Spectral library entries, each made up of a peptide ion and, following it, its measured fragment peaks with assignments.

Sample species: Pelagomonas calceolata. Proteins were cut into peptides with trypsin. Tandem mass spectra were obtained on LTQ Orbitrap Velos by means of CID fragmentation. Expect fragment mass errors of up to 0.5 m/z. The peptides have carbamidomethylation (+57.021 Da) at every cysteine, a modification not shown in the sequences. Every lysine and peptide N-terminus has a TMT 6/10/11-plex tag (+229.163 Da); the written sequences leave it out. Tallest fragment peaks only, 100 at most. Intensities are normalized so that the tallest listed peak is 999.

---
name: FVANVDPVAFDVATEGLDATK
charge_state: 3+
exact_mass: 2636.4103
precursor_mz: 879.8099
mz: [376.26, 377.20, 477.30, 487.07, 530.32, 548.35, 549.58, 568.48, 572.00, 644.42, 645.47, 646.11, 650.54, 663.52, 664.46, 685.49, 686.41, 695.07, 703.00, 706.84, 718.26, 740.49, 748.77, 750.79, 752.77, 758.34, 760.59, 761.68, 771.79, 773.58, 775.14, 776.47, 780.63, 787.99, 789.09, 797.57, 799.59, 806.19, 807.14, 808.78, 814.59, 815.62, 816.77, 819.18, 829.93, 832.53, 833.59, 834.56, 835.63, 836.62, 838.56, 839.78, 849.89, 851.67, 894.45, 902.04, 922.79, 923.48, 931.85, 933.80, 944.70, 945.88, 952.92, 954.57, 962.53, 963.68, 965.39, 971.84, 972.64, 987.66, 988.73, 999.00, 1000.88, 1019.68, 1020.81, 1028.56, 1045.78, 1063.59, 1071.74, 1073.03, 1078.44, 1081.06, 1081.90, 1090.70, 1095.36, 1114.42, 1116.85, 1117.87, 1119.94, 1121.14, 1122.58, 1123.60, 1132.07, 1142.79, 1210.68, 1289.79, 1290.80, 1504.13, 1505.10, 1574.96]
intensity: [409, 75, 310, 90, 123, 133, 74, 73, 180, 192, 332, 112, 72, 412, 106, 68, 73, 77, 111, 157, 89, 66, 69, 96, 391, 82, 284, 122, 153, 143, 67, 156, 80, 349, 100, 80, 76, 80, 116, 101, 85, 214, 92, 64, 190, 68, 375, 170, 181, 90, 218, 99, 65, 69, 315, 77, 96, 110, 470, 80, 78, 73, 103, 76, 117, 69, 92, 64, 63, 82, 379, 206, 92, 83, 209, 72, 232, 109, 172, 285, 114, 143, 223, 74, 71, 112, 95, 68, 119, 135, 113, 70, 999, 169, 70, 179, 115, 80, 84, 109]
ion: ["y1", null, "y2", null, null, "y3", null, null, null, "b4-NH3", "b10++", null, null, "y4", "y4 13C", null, null, null, "b11++", null, null, null, "y12++", null, "b12++", null, "b5", "b5 13C", null, null, "y13-H2O++", "y5", null, "b13++", null, null, null, null, null, null, null, "y6-H2O", "y6-H2O 13C", null, null, null, "y6", "y6 13C", null, null, "b14++", null, null, null, null, null, "b16-H2O++", null, "b16++", null, null, null, null, "b7-H2O", "y7", "y7 13C", null, null, "b7", null, null, null, null, null, null, null, "b18++", "y8", "b8", null, null, "b19++", "y19++", null, null, null, null, null, null, null, null, null, "b20++", "b9", null, "b10", "b10 13C", null, null, "b13"]
Confidence in the match: 0.99

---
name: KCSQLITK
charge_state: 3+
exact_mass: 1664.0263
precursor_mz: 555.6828
mz: [230.19, 331.29, 359.28, 360.46, 374.49, 376.36, 403.91, 418.07, 426.63, 433.40, 438.13, 446.16, 459.43, 460.11, 467.59, 468.26, 472.86, 473.50, 474.51, 477.42, 478.42, 481.20, 482.07, 504.29, 516.42, 517.51, 519.05, 520.50, 523.15, 524.43, 525.46, 526.46, 529.08, 531.63, 572.17, 573.16, 578.34, 581.20, 590.50, 591.48, 594.47, 595.36, 604.70, 623.47, 633.22, 636.77, 645.56, 646.42, 654.52, 655.44, 676.46, 679.31, 687.27, 689.51, 699.50, 703.59, 704.60, 705.91, 710.13, 717.58, 718.45, 719.46, 722.72, 723.56, 724.52, 725.60, 733.13, 734.43, 745.66, 746.50, 747.65, 749.51, 750.53, 753.40, 754.09, 755.71, 758.07, 761.49, 918.61, 953.57, 1350.91]
intensity: [78, 15, 24, 19, 17, 54, 27, 27, 29, 11, 17, 26, 30, 71, 27, 103, 22, 15, 10, 108, 26, 14, 254, 10, 20, 13, 20, 25, 79, 111, 48, 11, 15, 20, 15, 43, 10, 29, 67, 21, 12, 91, 19, 32, 13, 11, 34, 21, 13, 94, 15, 12, 14, 11, 11, 36, 20, 15, 23, 18, 25, 76, 27, 34, 25, 15, 35, 10, 45, 45, 66, 66, 24, 11, 118, 999, 12, 10, 12, 12, 10]
ion: [null, null, "y1-NH3", null, null, "y1", null, "b3++", null, null, null, null, "y2-H2O", "y6++", null, null, "b4-H2O++", null, null, "y2", "y2 13C", null, "b4++", null, null, null, null, null, null, null, null, null, null, null, null, null, null, null, "y3", "y3 13C", null, "b6++", null, null, null, null, "b7++", null, null, null, null, null, null, null, null, "y4", "y4 13C", null, null, null, null, "a2", null, null, null, null, null, null, null, null, "b2", null, null, null, null, null, null, null, null, null, null]
Confidence in the match: 0.99

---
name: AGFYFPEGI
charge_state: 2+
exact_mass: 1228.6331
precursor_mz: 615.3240
mz: [189.07, 199.26, 227.03, 284.08, 285.08, 328.28, 369.16, 397.20, 398.19, 415.21, 416.16, 456.75, 505.27, 521.29, 549.80, 550.40, 551.56, 560.50, 562.27, 563.23, 666.50, 667.39, 668.40, 669.32, 725.34, 814.53, 815.49, 816.44, 817.19, 1041.53, 1042.54, 1098.58, 1099.57]
intensity: [11, 19, 73, 86, 12, 16, 24, 45, 13, 672, 87, 25, 22, 44, 208, 37, 17, 49, 86, 24, 20, 14, 117, 31, 14, 64, 999, 300, 16, 73, 26, 64, 27]
ion: ["y2", null, null, null, null, null, null, "y4-H2O", "y4-H2O 13C", "y4", "y4 13C", null, "b3", null, null, null, null, null, "y5", "y5 13C", null, null, "b4", "b4 13C", "y6", null, "b5", "b5 13C", null, "b7", "b7 13C", "b8", "b8 13C"]
Confidence in the match: 0.99